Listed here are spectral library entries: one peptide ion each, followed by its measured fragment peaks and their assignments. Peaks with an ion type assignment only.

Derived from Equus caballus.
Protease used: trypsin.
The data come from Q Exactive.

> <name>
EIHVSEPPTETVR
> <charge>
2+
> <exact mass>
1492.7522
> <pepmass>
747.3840
Mass         abundance    label
--------------------------------------
110.072      100          imm. H
799.431      69           y7+
380.193      62           b3+
1015.505     55           y9+
362.182      36           b3-H2O+
209.140      32           int. HV-CO
1114.575     23           y10+
237.135      22           int. HV
175.119      15           y1+
215.139      9            a2+
479.261      9            b4+
782.406      8            y7-NH3+
928.474      7            y8+
251.150      5            int. IH
461.251      5            b4-H2O+
375.235      5            y3+
626.321      5            y11++
453.209      5            int. HVSE
702.376      4            y6+
677.325      4            b6-H2O+
548.283      4            b5-H2O+
102.055      4            a1+
324.167      3            int. HVS
1251.630     3            y11+
566.293      3            b5+
781.418      3            y7-H2O+
997.497      2            y9-H2O+
451.266      2            a4+
306.156      2            int. HVS-H2O
158.093      2            y1-NH3+
274.187      2            y2+
425.205      2            int. EPPT
173.128      2            int. TV-CO
201.124      2            int. TV
112.087      2            imm. R-NH3
257.161      1            y2-NH3+
296.160      1            int. PPT
Conf.: firm

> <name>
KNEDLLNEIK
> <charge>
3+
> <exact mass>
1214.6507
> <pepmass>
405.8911
Mass         abundance    label
--------------------------------------
129.102      100          y1-H2O+
147.113      78           y1+
130.086      52           y1-NH3+
487.215      44           b4+
503.283      35           y4+
600.299      31           b5+
102.055      18           imm. E
469.205      16           b4-H2O+
572.302      8            a5+
226.118      8            b2-NH3+
371.230      7            y3-H2O+
372.188      7            b3+
Conf.: firm

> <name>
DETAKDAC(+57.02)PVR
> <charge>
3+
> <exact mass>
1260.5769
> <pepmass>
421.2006
Mass         abundance    label
--------------------------------------
217.082      100          a2+
371.240      90           y3+
175.119      79           y1+
717.335      77           y6+
602.307      50           y5+
102.055      43           imm. E
133.043      36           imm. C(cam)
145.097      35           int. TA-CO
245.077      25           b2+
354.213      23           y3-NH3+
531.273      20           y4+
169.133      17           int. PV-CO
423.218      17           y7++
845.428      15           y7+
274.187      15           y2+
158.092      15           y1-NH3+
186.124      15           y3++
200.139      14           int. AK
315.166      11           int. AKD
197.128      11           int. PV
173.092      9            int. TA
112.087      8            imm. R-NH3
416.213      8            int. TAKD
257.161      7            y2-NH3+
514.244      4            y4-NH3+
Conf.: firm

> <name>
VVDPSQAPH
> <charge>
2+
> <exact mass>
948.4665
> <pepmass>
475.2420
Mass         abundance    label
--------------------------------------
171.149      100          a2+
253.129      87           y2+
156.077      53           y1+
235.119      38           y2-H2O+
636.310      25           y6+
199.144      22           b2+
110.072      19           imm. H
318.659      13           y6++
384.188      13           int. PSQA
324.166      13           y3+
539.257      11           y5+
185.092      10           int. PS
313.151      10           int. PSQ
295.140      7            int. PSQ-H2O
435.199      6            y4-NH3+
101.071      6            imm. Q
213.087      6            int. DP
314.170      5            b3+
428.179      5            int. DPSQ
215.103      4            int. VD
452.225      4            y4+
751.336      4            y7+
169.097      3            int. AP
282.108      3            int. DPS-H2O
216.098      3            int. SQ
187.108      3            int. VD-CO
481.240      2            int. PSQAP
200.103      2            int. QA
141.102      2            int. AP-CO
157.097      1            int. PS-CO
300.119      1            int. DPS
Conf.: firm